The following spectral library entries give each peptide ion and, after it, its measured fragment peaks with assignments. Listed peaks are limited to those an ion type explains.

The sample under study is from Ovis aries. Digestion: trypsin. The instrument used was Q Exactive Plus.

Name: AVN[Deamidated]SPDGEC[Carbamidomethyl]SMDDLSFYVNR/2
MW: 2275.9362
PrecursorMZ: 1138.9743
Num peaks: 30
171.112 342 b2
175.119 419 y1
185.092 102 int. SP
203.066 135 int. N[Deamidated]S
213.087 362 int. PD
270.108 186 int. PDG
272.134 103 y2-NH3
286.140 157 b3
289.162 418 y2
373.171 128 b4
388.230 461 y3
399.150 372 int. PDGE
551.293 614 y4
559.181 157 int. PDGEC[Carbamidomethyl]
698.360 460 y5
785.395 889 y6
898.479 903 y7
952.889 240 y16^2
953.398 332 y16^2 M+1
1013.506 637 y8
1128.530 705 y9
1259.572 484 y10
1346.606 823 y11
1506.636 999 y12
1635.687 207 y13
1692.702 890 y14
1789.724 101 y15-H2O
1807.728 363 y15
1904.788 757 y16
2106.850 98 y18
How sure: secure, 99%

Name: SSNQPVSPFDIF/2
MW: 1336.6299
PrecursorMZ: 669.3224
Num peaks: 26
101.071 46 immonium Q
120.081 685 immonium F
147.076 75 a2
166.086 396 y1
175.071 93 b2
266.150 52 int. PVS-H2O
271.103 51 b3-H2O
279.170 115 y2
284.160 259 int. PVS
289.114 108 b3
330.140 66 int. SNQ
332.160 96 int. SPF
360.155 999 int. PFD
399.163 93 b4-H2O
400.146 109 b4-NH3
417.172 388 b4
447.187 663 int. SPFD
473.240 149 int. PFDI
514.229 84 b5
595.281 45 b6-H2O
596.268 64 b6-NH3
613.296 102 b6
638.318 127 y5
643.308 452 int. PVSPFD
682.318 55 b7-H2O
700.326 142 b7
How sure: secure, 99%